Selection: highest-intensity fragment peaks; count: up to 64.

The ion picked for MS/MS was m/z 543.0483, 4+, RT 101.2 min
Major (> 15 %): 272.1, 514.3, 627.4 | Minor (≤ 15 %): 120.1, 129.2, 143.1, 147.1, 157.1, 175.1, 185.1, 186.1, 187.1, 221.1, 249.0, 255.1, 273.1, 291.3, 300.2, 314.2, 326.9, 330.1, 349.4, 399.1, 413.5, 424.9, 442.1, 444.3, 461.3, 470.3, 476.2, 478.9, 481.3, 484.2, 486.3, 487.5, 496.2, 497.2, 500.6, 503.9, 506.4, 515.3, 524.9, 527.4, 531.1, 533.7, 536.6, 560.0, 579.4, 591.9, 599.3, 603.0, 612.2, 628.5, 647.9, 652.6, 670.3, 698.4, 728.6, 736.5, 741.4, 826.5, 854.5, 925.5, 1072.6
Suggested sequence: ARGQTLAQM[+15.9949]AIAWVLRDPR
How sure: very high, 99%
Chemical formula: C94H157N31O26S | Matched intensity: 39% | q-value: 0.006 | Protein: L-glyceraldehyde 3-phosphate reductase (mgrA, A0A7Y7QTY1) | Position in protein: 277-295 | Order not fixed by the main ion series: A1-G3, Q4-T5, A10-I11, A12-D17
Peak annotations: 143.1 [b3++], 157.1 [y1-H2O], 175.1 [y1], 272.1 [y2], 314.2 [b6++], 514.3 [b5], 515.3 [b5 13C], 579.4 [b11++], 599.3 [y10++], 627.4 [b6], 628.5 [b6 13C], 698.4 [b7], 736.5 [y12++], 826.5 [b8]

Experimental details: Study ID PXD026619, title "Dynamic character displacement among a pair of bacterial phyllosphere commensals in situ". Organisms in this study: Rhizobium sp. Leaf68 and Sphingomonas sp. Leaf257. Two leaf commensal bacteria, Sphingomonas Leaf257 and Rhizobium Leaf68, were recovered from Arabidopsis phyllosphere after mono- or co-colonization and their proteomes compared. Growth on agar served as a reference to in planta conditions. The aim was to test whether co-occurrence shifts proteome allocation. Proteins were subjected to digestion with trypsin. Note that the data were acquired on Orbitrap Fusion with HCD fragmentation. MS2 resolution: low (0.5 m/z tolerance).